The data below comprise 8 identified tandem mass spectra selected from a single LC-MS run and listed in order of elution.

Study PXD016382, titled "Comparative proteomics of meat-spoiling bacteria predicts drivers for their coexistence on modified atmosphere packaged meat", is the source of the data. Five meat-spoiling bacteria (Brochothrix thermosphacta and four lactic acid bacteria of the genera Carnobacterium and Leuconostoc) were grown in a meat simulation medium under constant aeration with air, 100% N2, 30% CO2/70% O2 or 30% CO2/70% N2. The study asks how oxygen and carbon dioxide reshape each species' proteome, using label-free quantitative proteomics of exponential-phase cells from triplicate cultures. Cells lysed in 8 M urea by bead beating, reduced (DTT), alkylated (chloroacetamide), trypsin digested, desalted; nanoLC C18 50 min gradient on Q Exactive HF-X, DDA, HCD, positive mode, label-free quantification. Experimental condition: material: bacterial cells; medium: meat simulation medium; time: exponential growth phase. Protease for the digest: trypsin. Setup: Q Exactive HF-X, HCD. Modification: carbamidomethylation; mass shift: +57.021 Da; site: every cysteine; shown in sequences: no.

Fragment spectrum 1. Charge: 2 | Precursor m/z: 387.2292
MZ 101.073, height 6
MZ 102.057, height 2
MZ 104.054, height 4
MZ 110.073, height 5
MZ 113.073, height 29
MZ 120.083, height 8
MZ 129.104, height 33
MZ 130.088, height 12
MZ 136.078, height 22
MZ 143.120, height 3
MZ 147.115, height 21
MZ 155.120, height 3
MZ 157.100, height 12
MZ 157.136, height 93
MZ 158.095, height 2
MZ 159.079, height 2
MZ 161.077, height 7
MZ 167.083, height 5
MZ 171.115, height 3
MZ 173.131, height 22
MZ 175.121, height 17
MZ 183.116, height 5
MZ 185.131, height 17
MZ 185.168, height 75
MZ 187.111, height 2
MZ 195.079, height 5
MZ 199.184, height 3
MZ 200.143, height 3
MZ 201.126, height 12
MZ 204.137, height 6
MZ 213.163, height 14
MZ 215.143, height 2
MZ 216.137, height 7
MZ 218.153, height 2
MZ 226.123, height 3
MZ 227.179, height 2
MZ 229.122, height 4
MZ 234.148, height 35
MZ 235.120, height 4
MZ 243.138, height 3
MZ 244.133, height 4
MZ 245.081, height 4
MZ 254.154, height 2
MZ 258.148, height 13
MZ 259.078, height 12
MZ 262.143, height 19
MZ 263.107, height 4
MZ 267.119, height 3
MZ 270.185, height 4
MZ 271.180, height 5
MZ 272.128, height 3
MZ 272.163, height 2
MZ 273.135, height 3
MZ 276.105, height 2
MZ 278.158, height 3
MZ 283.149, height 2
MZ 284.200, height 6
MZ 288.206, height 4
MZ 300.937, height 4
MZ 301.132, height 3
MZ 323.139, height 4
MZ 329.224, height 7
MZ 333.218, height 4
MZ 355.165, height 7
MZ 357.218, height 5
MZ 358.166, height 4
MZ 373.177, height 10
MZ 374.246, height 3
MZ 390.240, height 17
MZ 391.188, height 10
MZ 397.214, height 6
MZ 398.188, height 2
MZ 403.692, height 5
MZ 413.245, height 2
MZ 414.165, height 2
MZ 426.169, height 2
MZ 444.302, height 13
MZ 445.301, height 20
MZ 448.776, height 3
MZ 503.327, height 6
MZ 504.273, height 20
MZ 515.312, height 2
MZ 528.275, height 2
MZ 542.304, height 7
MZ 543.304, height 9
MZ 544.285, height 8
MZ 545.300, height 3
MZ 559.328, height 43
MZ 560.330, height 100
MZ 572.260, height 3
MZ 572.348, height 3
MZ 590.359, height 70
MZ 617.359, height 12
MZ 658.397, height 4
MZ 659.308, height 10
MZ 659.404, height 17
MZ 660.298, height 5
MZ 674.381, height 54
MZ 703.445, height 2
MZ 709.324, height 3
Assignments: [(147.115, "y1 +K"), (262.143, "y2 +D"), (391.188, "y3 +E"), (504.273, "y4 +L"), (617.359, "y5 +L"), (674.381, "y6 +G"), (157.100, "b2 +VG"), (270.185, "b3 +L"), (130.088, "y1-NH3"), (244.133, "y2-H2O"), (373.177, "y3-H2O"), (129.104, "a2"), (102.057, "imm(E)")]
Top candidate: VGLLEDK (0.99)
Monoisotopic mass: 772.4331 Da
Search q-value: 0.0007
Source protein: ABC transporter ATP-binding protein (BTBSAS_90116, A0A1D2LPR8)
Location: 121-127
Organism: Brochothrix thermosphacta
Probably co-isolated: AISLGVSK [z=2] - b2 185.131, y2 234.148, b3 272.163, y3 333.218, y4 390.240, y5 503.327, y6 590.359, y7 703.445

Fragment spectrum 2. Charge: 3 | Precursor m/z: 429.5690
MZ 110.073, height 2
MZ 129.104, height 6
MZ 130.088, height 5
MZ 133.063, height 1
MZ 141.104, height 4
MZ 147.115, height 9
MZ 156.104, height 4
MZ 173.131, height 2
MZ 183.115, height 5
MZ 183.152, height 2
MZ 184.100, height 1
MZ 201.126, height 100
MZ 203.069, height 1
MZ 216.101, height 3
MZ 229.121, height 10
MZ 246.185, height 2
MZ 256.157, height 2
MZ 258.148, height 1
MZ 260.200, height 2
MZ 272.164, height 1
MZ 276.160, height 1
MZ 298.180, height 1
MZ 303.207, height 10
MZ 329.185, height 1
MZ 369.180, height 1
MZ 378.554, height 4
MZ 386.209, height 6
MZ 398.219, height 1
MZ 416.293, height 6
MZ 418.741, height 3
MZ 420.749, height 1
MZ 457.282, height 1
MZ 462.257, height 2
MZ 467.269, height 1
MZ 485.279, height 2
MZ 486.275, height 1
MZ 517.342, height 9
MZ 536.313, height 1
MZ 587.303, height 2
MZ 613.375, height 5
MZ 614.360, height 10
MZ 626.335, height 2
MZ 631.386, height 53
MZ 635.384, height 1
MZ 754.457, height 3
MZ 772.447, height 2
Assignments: [(147.115, "y1 +K"), (276.160, "y2 +E"), (536.313, "y4 +FL"), (635.384, "y5 +V"), (772.447, "y6 +H"), (486.275, "y8++ +AQ"), (587.303, "y10++ +SD"), (201.126, "b2 +IS"), (129.104, "y1-H2O"), (130.088, "y1-NH3"), (258.148, "y2-H2O"), (183.115, "b2-H2O"), (369.180, "b4-H2O"), (173.131, "a2"), (203.069, "SD internal"), (110.073, "imm(H)")]
Top candidate: ISDAQHVFLEK (0.99)
Monoisotopic mass: 1285.6667 Da
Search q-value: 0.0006
Probably co-isolated: DINTLGVK [z=2] - b2 229.121, y2 246.185, y3 303.207, y4 416.293, y5 517.342, y6 631.386

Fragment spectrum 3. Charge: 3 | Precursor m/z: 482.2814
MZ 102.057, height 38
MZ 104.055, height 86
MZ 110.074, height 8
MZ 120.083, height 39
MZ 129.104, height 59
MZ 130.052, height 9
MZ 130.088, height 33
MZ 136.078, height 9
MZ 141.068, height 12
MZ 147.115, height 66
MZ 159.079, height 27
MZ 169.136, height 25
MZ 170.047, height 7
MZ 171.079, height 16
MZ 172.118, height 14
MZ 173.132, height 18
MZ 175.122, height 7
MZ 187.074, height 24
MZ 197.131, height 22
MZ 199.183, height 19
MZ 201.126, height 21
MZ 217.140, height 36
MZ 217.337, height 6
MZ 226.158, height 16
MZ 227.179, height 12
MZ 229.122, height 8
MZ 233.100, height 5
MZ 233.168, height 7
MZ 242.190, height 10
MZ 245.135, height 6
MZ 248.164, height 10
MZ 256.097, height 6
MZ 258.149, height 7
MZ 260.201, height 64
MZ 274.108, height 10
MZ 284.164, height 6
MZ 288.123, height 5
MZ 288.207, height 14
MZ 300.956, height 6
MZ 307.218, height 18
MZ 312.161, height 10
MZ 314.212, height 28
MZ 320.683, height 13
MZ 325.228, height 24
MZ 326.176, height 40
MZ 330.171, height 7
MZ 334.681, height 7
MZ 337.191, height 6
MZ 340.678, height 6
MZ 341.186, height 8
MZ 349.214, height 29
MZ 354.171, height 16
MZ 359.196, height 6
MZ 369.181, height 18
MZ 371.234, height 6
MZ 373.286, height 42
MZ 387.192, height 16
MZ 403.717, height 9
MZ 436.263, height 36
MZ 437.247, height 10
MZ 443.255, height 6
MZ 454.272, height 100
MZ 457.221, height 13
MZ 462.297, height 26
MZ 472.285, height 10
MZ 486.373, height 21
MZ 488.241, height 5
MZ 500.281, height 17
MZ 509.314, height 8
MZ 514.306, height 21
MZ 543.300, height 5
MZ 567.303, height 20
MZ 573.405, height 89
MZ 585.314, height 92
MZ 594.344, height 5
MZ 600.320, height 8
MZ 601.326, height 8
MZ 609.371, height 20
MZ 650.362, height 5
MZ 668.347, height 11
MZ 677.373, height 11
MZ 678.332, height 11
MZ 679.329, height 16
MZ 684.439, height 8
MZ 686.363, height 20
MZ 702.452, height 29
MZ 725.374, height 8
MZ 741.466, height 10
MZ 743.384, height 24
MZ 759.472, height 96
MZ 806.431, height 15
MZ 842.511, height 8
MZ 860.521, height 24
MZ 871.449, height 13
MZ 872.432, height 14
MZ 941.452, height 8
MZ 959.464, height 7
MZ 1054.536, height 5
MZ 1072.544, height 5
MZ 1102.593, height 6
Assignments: [(147.115, "y1 +K"), (260.201, "y2 +I"), (373.286, "y3 +I"), (486.373, "y4 +L"), (573.405, "y5 +S"), (702.452, "y6 +E"), (759.472, "y7 +G"), (860.521, "y8 +T"), (226.158, "b2 +KP"), (325.228, "b3 +V"), (454.272, "b4 +E"), (585.314, "b5 +M"), (686.363, "b6 +T"), (743.384, "b7 +G"), (872.432, "b8 +E"), (959.464, "b9 +S"), (1072.544, "b10 +L"), (129.104, "y1-H2O"), (130.088, "y1-NH3"), (242.190, "y2-H2O"), (684.439, "y6-H2O"), (741.466, "y7-H2O"), (371.234, "y7-H2O++"), (842.511, "y8-H2O"), (1102.593, "y10-H2O"), (650.362, "y12-NH3++"), (307.218, "b3-H2O"), (436.263, "b4-H2O"), (437.247, "b4-NH3"), (567.303, "b5-H2O"), (668.347, "b6-H2O"), (334.681, "b6-H2O++"), (725.374, "b7-H2O"), (941.452, "b9-H2O"), (1054.536, "b10-H2O"), (141.068, "TG-H2O internal"), (159.079, "TG internal"), (169.136, "PV-CO internal"), (173.132, "SL-CO internal"), (187.074, "GE internal"), (197.131, "PV internal"), (199.183, "LI-CO internal"), (201.126, "SL internal"), (227.179, "LI internal"), (229.122, "VE internal"), (233.100, "MT internal"), (256.097, "GES-H2O internal"), (274.108, "GES internal"), (288.123, "TGE internal"), (312.161, "ESL-H2O internal"), (314.212, "SLI internal"), (326.176, "PVE internal"), (330.171, "ESL internal"), (387.192, "GESL internal"), (443.255, "ESLI internal"), (457.221, "PVEM internal"), (102.057, "imm(E)"), (104.055, "imm(M)")]
Top candidate: KPVEMTGESLIIK (0.99)
Monoisotopic mass: 1443.8007 Da
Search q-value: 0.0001

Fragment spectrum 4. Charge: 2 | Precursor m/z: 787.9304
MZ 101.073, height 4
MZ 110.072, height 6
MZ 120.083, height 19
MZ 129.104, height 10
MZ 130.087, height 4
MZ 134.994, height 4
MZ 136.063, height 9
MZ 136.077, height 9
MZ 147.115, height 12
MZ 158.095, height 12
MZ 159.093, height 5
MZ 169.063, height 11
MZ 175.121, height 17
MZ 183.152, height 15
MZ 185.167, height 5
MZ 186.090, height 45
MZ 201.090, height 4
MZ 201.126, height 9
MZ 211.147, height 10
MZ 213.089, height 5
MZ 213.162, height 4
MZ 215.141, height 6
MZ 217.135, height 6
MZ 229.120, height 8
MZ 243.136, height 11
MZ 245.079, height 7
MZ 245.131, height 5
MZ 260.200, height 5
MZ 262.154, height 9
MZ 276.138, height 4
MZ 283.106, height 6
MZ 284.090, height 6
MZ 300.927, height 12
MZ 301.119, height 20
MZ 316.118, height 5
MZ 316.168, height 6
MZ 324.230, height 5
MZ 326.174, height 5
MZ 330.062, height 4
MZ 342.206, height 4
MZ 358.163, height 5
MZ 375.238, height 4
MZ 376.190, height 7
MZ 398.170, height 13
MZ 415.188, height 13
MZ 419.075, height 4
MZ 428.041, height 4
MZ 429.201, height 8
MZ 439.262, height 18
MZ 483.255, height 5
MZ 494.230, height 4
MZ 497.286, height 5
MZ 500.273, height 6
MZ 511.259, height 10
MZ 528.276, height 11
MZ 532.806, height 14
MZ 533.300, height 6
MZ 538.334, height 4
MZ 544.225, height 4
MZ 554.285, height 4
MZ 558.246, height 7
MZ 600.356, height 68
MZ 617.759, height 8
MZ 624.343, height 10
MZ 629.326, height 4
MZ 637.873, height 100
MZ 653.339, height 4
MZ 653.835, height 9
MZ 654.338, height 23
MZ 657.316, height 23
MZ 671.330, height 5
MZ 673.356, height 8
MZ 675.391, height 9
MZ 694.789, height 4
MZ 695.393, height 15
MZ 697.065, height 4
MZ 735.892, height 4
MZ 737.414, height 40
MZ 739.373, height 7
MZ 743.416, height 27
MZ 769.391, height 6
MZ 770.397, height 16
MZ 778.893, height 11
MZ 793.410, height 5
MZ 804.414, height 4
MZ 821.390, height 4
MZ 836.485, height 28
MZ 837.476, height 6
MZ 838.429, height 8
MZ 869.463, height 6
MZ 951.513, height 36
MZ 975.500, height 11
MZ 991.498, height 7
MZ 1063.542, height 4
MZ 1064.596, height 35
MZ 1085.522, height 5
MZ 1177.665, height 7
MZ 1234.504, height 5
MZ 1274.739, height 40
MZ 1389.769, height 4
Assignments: [(175.121, "y1 +R"), (262.154, "y2 +S"), (375.238, "y3 +I"), (600.356, "y5 +PQ"), (737.414, "y6 +H"), (836.485, "y7 +V"), (951.513, "y8 +D"), (1064.596, "y9 +L"), (532.806, "y9++"), (1274.739, "y11 +PI"), (637.873, "y11++"), (1389.769, "y12 +D"), (695.393, "y12++"), (186.090, "b2 +NA"), (301.119, "b3 +D"), (398.170, "b4 +P"), (511.259, "b5 +I"), (624.343, "b6 +L"), (739.373, "b7 +D"), (975.500, "b9 +VH"), (245.131, "y2-NH3"), (169.063, "b2-NH3"), (283.106, "b3-H2O"), (284.090, "b3-NH3"), (494.230, "b5-NH3"), (158.095, "a2"), (183.152, "PI-CO internal"), (201.126, "IS internal"), (211.147, "PI internal"), (213.089, "DP internal"), (229.120, "LD internal"), (324.230, "PIL internal"), (326.174, "DPI internal"), (342.206, "ILD internal"), (439.262, "DPIL internal"), (538.334, "PILDV internal"), (675.391, "PILDVH internal"), (101.073, "imm(Q)"), (110.072, "imm(H)")]
Top candidate: NADPILDVHPQISR (0.99)
Monoisotopic mass: 1573.8213 Da
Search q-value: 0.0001
Source protein: Glutamyl-tRNA reductase (hemA, A0A1D2KTM0)
Location: 281-294
Organism: Brochothrix thermosphacta

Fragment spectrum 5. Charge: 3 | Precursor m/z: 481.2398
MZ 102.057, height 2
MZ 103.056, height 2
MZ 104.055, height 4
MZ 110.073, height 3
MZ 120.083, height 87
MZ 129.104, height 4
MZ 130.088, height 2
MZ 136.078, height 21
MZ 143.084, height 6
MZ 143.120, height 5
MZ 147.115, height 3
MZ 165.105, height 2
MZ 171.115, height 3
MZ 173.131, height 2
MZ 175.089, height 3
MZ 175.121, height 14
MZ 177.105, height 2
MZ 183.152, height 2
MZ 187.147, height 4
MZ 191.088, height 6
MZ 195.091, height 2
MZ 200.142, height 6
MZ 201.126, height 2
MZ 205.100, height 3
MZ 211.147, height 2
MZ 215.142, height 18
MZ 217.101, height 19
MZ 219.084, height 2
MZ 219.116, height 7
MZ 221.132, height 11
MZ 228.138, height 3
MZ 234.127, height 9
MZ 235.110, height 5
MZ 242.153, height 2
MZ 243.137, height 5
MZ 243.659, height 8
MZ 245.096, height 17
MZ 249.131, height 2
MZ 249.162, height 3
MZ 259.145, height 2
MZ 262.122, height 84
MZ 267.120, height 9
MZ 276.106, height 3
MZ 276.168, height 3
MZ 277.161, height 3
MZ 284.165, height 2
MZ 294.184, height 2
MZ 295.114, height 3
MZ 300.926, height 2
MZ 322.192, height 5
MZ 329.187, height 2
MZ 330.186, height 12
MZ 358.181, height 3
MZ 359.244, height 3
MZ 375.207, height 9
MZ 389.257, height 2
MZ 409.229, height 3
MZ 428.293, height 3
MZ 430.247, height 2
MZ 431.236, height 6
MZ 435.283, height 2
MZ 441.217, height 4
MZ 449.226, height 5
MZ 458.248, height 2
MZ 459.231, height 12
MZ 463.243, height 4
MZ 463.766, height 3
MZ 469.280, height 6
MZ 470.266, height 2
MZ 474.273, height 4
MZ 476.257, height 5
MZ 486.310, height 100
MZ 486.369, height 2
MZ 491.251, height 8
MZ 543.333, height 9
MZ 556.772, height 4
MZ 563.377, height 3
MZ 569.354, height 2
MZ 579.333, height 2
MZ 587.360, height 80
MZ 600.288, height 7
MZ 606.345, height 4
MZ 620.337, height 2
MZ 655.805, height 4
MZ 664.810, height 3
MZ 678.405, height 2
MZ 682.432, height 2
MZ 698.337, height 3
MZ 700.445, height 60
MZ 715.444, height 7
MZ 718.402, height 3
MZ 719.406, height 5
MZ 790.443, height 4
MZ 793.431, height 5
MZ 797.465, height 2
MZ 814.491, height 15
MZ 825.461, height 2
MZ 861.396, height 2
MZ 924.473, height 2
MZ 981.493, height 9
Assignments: [(175.121, "y1 +R"), (322.192, "y2 +F"), (563.377, "y4 +KI"), (678.405, "y5 +D"), (793.431, "y6 +D"), (924.473, "y7 +M"), (981.493, "y8 +G"), (491.251, "y8++"), (556.772, "y9++ +M"), (600.288, "y10++ +S"), (664.810, "y11++ +E"), (243.137, "b2 +IE"), (655.805, "y11-H2O++"), (215.142, "a2"), (276.106, "SMG internal"), (102.057, "imm(E)"), (104.055, "imm(M)"), (120.083, "imm(F)")]
Top candidate: IESMGMDDKIFR (0.99)
Monoisotopic mass: 1440.6741 Da
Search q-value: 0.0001
Source protein: Transcription termination/antitermination protein NusG (nusG, A0A1D2L4X2)
Location: 26-37
Organism: Brochothrix thermosphacta
Probably co-isolated: FNITPITR [z=2] - b2 262.122, y2 276.168, b3 375.207, y3 389.257, b4 476.257, y4 486.310, y5 587.360, y6 700.445, y7 814.491

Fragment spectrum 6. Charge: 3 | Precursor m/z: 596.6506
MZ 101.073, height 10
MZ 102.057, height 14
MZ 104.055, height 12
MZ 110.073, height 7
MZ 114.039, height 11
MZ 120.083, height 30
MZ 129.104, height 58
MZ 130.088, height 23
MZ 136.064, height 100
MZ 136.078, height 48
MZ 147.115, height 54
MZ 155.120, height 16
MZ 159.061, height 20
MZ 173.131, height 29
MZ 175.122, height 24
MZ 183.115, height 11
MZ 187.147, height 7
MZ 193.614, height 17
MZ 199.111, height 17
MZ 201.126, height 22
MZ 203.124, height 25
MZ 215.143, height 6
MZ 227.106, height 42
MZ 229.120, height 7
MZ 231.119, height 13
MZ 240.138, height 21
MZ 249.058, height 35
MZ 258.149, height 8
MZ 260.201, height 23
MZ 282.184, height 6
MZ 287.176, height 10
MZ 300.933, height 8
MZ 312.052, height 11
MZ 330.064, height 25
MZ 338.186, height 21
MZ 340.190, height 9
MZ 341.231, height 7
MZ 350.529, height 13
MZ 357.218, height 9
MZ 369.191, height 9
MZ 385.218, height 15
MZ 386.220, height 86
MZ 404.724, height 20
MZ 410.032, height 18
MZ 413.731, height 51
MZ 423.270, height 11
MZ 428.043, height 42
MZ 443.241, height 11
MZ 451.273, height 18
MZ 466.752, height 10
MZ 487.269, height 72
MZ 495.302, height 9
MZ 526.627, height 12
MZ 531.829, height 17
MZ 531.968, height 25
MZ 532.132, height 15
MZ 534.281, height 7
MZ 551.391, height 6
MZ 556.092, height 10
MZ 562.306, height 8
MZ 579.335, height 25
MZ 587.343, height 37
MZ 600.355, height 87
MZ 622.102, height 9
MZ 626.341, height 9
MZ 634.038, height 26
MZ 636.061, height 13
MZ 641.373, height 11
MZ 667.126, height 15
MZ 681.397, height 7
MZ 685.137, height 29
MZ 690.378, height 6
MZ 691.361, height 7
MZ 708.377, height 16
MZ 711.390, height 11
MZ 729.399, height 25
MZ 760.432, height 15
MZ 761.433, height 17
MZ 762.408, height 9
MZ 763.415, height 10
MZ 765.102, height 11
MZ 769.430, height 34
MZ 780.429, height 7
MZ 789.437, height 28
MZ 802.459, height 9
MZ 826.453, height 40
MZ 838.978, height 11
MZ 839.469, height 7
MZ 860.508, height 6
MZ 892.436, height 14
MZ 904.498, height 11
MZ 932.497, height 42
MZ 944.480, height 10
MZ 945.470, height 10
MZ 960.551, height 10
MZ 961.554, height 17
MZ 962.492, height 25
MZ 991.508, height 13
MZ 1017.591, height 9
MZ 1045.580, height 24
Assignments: [(175.122, "y1 +R"), (386.220, "y4 +PGG"), (193.614, "y4++"), (487.269, "y5 +T"), (600.355, "y6 +I"), (729.399, "y7 +E"), (826.453, "y8 +P"), (413.731, "y8++"), (258.149, "b2 +EK"), (357.218, "b3 +V"), (962.492, "b9"), (369.191, "y4-NH3"), (711.390, "y7-H2O"), (404.724, "y8-H2O++"), (240.138, "b2-H2O"), (340.190, "b3-NH3"), (199.111, "b4-NH3++"), (495.302, "b5-H2O"), (626.341, "b6-H2O"), (944.480, "b9-H2O"), (945.470, "b9-NH3"), (102.057, "a1"), (104.055, "imm(M)"), (120.083, "imm(F)")]
Top candidate: EKVGVMFGNPEITPGGR (0.99)
Monoisotopic mass: 1786.9036 Da
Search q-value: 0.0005

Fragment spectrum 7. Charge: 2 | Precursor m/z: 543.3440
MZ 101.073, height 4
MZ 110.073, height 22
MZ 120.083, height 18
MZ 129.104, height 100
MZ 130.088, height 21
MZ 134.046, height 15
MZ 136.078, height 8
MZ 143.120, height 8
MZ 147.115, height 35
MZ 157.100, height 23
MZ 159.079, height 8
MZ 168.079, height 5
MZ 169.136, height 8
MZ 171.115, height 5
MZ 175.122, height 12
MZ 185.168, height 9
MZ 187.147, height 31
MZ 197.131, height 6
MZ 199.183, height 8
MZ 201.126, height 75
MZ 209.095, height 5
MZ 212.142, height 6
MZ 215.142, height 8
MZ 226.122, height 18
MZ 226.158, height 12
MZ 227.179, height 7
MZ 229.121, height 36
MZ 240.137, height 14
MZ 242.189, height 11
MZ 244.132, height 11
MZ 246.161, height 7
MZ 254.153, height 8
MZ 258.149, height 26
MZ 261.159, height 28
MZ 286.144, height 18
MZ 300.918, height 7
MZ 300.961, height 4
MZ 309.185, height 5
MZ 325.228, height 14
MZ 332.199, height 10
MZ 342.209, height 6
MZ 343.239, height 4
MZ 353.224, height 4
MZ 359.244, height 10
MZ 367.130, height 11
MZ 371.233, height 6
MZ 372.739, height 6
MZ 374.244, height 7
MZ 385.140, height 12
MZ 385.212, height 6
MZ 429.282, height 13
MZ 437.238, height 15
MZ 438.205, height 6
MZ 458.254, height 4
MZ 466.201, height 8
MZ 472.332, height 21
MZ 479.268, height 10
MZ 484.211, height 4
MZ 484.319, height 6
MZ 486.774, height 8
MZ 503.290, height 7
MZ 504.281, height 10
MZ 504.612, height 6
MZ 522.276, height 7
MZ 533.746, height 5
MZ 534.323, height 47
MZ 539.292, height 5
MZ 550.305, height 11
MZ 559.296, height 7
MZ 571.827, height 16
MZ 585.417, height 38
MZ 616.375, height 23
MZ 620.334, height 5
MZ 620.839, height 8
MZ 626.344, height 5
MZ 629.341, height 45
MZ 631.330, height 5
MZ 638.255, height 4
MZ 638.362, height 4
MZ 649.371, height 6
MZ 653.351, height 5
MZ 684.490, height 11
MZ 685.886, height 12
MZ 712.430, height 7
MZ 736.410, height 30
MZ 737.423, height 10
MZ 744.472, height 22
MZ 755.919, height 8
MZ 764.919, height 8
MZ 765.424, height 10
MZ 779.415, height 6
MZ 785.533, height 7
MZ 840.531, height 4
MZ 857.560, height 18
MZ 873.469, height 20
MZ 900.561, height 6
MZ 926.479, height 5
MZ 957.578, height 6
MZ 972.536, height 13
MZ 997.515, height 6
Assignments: [(147.115, "y1 +K"), (261.159, "y2 +N"), (374.244, "y3 +L"), (503.290, "y4 +E"), (616.375, "y5 +L"), (744.472, "y6 +K"), (372.739, "y6++"), (857.560, "y7 +L"), (429.282, "y7++"), (229.121, "b2 +DI"), (342.209, "b3 +L"), (712.430, "b6 +KLE"), (129.104, "y1-H2O"), (130.088, "y1-NH3"), (244.132, "y2-NH3"), (840.531, "y7-NH3"), (201.126, "a2"), (353.224, "KLE-H2O internal"), (371.233, "KLE internal"), (484.319, "LKLE internal")]
Top candidate: DILKLELNK (0.90)
Monoisotopic mass: 1084.6492 Da
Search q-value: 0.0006
Source protein: Uncharacterized protein (CNY62_02905, A0A291BW23)
Location: 11-19
Organism: Brochothrix thermosphacta

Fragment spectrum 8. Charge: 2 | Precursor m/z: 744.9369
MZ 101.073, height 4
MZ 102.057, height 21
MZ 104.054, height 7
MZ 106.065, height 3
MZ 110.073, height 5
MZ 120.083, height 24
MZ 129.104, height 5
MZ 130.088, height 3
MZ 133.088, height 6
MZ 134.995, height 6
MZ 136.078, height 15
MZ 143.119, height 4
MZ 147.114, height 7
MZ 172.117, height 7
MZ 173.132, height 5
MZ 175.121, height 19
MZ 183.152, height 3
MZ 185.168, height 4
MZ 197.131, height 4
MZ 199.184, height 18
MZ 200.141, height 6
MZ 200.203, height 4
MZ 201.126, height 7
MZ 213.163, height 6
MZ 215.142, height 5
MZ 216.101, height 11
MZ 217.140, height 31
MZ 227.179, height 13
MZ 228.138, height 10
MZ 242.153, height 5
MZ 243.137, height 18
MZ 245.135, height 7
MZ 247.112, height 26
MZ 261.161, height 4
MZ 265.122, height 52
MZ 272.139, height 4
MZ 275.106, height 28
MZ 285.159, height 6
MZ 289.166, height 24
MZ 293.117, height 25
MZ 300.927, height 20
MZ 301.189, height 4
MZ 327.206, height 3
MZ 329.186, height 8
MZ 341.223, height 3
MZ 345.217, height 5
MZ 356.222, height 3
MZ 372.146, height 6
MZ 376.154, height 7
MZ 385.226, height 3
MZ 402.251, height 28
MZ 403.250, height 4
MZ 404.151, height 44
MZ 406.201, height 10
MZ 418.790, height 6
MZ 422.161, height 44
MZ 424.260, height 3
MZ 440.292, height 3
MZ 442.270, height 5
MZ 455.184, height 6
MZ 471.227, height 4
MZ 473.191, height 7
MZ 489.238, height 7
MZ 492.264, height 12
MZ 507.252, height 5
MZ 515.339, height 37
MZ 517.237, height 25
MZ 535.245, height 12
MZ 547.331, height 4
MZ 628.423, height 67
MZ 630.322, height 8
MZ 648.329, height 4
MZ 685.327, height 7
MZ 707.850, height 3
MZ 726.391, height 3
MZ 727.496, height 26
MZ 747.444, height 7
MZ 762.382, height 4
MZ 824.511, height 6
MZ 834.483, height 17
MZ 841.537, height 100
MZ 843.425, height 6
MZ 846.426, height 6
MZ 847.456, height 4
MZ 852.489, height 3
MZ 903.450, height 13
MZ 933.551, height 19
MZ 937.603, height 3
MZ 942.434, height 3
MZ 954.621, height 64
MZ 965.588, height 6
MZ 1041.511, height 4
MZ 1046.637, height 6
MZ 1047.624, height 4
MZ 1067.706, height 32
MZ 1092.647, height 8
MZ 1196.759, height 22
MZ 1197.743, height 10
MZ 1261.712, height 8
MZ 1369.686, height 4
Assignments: [(175.121, "y1 +R"), (289.166, "y2 +N"), (402.251, "y3 +L"), (515.339, "y4 +L"), (628.423, "y5 +L"), (727.496, "y6 +V"), (841.537, "y7 +N"), (954.621, "y8 +L"), (1067.706, "y9 +L"), (1196.759, "y10 +E"), (293.117, "b2 +EY"), (422.161, "b3 +E"), (535.245, "b4 +L"), (648.329, "b5 +L"), (762.382, "b6 +N"), (272.139, "y2-NH3"), (385.226, "y3-NH3"), (824.511, "y7-NH3"), (937.603, "y8-NH3"), (275.106, "b2-H2O"), (404.151, "b3-H2O"), (517.237, "b4-H2O"), (630.322, "b5-H2O"), (102.057, "a1"), (265.122, "a2"), (507.252, "a4"), (185.168, "VL-CO internal"), (199.184, "LL-CO internal"), (200.141, "LN-CO internal"), (213.163, "VL internal"), (215.142, "EL-CO internal"), (227.179, "LL internal"), (228.138, "LN internal"), (243.137, "EL internal"), (327.206, "LNV internal"), (341.223, "LLN internal"), (356.222, "ELL internal"), (406.201, "YEL internal"), (440.292, "LLNV internal"), (136.078, "imm(Y)")]
Top candidate: EYELLNVLLLNR (0.99)
Monoisotopic mass: 1487.8348 Da
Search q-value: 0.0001
Source protein: DNA-binding response regulator (BTBSAS_50119, A0A1D2KM62)
Location: 148-159
Organism: Brochothrix thermosphacta